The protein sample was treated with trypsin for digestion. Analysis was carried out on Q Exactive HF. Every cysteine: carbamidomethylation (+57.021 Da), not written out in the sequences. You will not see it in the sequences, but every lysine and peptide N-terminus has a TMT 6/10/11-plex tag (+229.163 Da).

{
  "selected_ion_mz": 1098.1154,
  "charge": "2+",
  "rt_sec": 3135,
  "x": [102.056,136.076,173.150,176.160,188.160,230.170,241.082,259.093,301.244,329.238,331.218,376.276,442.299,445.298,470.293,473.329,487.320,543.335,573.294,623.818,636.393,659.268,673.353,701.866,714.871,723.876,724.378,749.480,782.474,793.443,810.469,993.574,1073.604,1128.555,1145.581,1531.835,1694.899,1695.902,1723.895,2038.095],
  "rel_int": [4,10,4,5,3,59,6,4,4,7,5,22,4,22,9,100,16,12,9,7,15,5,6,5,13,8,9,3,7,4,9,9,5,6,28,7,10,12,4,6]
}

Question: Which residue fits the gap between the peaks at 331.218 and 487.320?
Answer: Between the peaks lies a gap of 156.102, matching arginine (R), for which the residue mass is 156.101.

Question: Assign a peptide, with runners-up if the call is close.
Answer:
1. TRPPEGYDTVTLYPK	99%

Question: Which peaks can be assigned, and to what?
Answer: 376.28 is y1, 473.33 is y2, 636.39 is y3, 749.48 is y4, 331.22 is b1, 487.32 is b2, 810.47 is b5, 1145.58 is b8, 573.29 is b8(2+), 623.82 is b9(2+), 673.35 is b10(2+), 723.88 is b11(2+), 470.29 is b2-NH3, 793.44 is b5-NH3, 1128.56 is b8-NH3, 714.87 is b11-H2O(2+), 782.47 is a5, 659.27 is internal PPEGYD, 102.06 is imm. E, 136.08 is imm. Y, 230.17 is cleaved tag, 724.38 is b11(2+) isotope

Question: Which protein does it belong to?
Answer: PDZ and LIM domain protein 3 (Pdlim3, O70209), residues 301 to 315.

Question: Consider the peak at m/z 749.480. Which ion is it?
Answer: m/z: 749.480 | Ion: y4 | Description: the last 4 residues (LYPK), charge 1+

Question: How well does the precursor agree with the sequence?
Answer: Expected m/z 1098.1093; deviation +5.6 ppm.